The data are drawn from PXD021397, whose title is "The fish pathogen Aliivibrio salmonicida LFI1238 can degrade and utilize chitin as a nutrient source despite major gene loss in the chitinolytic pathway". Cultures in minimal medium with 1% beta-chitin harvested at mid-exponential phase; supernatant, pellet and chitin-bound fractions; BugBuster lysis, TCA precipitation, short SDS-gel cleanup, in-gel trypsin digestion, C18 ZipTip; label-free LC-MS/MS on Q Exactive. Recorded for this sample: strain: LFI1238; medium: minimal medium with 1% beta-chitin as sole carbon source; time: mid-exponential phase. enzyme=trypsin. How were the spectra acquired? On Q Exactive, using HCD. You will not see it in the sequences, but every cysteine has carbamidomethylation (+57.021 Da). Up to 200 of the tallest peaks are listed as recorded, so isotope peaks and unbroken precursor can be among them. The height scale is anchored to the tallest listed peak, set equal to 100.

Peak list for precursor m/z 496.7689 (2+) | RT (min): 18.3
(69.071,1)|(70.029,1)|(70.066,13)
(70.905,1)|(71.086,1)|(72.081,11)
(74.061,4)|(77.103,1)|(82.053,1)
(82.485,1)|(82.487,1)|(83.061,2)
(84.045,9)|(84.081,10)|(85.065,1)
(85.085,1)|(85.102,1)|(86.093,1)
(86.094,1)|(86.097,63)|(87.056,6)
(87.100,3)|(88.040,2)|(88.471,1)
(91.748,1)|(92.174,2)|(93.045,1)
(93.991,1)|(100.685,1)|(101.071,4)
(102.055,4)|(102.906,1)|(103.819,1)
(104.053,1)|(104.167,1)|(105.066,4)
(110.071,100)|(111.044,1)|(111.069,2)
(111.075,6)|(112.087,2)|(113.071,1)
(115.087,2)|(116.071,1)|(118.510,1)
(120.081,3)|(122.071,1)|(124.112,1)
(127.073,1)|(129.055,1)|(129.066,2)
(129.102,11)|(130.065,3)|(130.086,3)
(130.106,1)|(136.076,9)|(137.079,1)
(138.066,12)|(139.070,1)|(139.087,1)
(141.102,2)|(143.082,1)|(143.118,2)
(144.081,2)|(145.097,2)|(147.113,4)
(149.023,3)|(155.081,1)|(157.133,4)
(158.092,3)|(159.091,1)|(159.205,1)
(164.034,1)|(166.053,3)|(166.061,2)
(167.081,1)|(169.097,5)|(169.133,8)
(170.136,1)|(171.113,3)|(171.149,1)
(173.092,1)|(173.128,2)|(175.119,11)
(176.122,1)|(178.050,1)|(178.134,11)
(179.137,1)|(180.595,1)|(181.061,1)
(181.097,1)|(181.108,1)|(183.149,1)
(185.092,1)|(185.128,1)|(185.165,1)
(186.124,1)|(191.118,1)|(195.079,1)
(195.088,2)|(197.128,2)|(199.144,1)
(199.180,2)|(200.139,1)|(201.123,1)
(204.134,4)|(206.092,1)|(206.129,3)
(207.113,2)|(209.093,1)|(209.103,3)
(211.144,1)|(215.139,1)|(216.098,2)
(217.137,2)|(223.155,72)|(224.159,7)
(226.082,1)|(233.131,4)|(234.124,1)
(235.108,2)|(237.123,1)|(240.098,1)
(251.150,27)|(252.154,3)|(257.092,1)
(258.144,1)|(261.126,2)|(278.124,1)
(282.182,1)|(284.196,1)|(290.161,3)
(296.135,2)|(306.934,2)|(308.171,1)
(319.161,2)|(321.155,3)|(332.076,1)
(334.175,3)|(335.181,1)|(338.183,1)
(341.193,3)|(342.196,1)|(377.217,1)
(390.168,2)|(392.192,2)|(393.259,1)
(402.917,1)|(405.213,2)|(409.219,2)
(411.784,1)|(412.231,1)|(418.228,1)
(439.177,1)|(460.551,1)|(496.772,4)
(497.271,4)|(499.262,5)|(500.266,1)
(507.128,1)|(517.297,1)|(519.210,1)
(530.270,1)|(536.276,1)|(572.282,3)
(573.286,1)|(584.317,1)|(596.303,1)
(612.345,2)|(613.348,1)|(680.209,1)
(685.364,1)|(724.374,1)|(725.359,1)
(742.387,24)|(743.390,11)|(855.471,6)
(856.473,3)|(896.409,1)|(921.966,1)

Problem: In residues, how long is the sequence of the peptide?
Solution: Peptide length = 8 residues.

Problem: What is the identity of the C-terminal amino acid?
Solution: The residue is arginine (R).

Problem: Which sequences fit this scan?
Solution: HIGIYAYR
Confidence: near certain

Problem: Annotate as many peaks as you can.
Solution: 86.10 (imm(L/I)); 87.10 (imm(L/I) isotope); 110.07 (imm(H)); 111.08 (imm(H) isotope); 112.09 (imm(R-NH3)); 136.08 (imm(Y)); 137.08 (imm(Y) isotope); 143.12 (int IG-CO); 158.09 (y1-NH3); 171.11 (int IG); 175.12 (y1); 176.12 (y1 isotope); 207.11 (int YA-CO); 223.16 (a2); 224.16 (a2 isotope); 235.11 (int YA); 251.15 (b2); 252.15 (b2 isotope); 284.20 (int IGI); 290.16 (b3-H2O); 308.17 (b3); 321.16 (y2-NH3); 334.18 (int GIY); 335.18 (int GIY isotope); 338.18 (y2); 392.19 (y3-NH3); 405.21 (int GIYA); 409.22 (y3); 496.77 (precursor++); 497.27 (precursor++ isotope); 572.28 (y4); 573.29 (y4 isotope); 584.32 (b5); 685.36 (y5); 725.36 (y6-NH3); 742.39 (y6); 743.39 (y6 isotope); 855.47 (y7); 856.47 (y7 isotope)
Another precursor seems to contribute: M(+15.99)LEEQNLISAHGK/3 at m/z 495.92, with 147.11 (y1); 204.13 (y2); 261.13 (b2); 341.19 (y3); 390.17 (b3); 412.23 (y4); 499.26 (y5); 519.21 (b4); 612.35 (y6)